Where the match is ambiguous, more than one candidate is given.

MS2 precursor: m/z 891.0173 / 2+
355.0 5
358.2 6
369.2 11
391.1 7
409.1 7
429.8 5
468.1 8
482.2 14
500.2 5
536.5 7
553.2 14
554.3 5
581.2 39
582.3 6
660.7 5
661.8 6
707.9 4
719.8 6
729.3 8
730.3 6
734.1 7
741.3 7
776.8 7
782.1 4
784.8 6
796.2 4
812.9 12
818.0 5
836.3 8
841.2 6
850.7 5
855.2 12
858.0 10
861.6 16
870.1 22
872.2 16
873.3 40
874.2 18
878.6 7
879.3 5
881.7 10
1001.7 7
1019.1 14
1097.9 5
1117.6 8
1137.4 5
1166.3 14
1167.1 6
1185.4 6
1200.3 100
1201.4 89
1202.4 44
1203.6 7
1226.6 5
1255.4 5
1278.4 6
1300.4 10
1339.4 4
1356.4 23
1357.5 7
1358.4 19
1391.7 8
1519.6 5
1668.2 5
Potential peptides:
* LVLVGVPPEPFEIKPF (doubtful)
Neutral mass: 1780.020 Da
Peak assignments: 391.1 y3, 1200.3 y10, 1356.4 y12, 784.8 y14(2+), 482.2 b5, 581.2 b6, 1339.4 y12-17, 553.2 a6, 881.7 precursor-18(2+), 582.3 b6 iso1, 1201.4 y10 iso1, 1357.5 y12 iso1

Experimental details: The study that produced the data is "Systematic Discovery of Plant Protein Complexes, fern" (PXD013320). Sample source (organism): Ceratopteris richardii. Native protein complexes of fern (Ceratopteris richardii) frond extract were separated by size exclusion chromatography to profile co-fractionating proteins. Runs are consecutive fractions of a single separation, with no treatment comparison. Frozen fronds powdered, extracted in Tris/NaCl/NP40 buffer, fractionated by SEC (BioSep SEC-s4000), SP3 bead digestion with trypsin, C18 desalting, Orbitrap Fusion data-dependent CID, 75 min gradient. Conditions of this sample: run type: fraction series; material: frond extract; extract: native extract, size exclusion chromatography. Peptides were generated by digestion with trypsin. Mass spectrometer: Orbitrap Fusion. Fragments were measured at unit resolution, so match them within 0.5 m/z.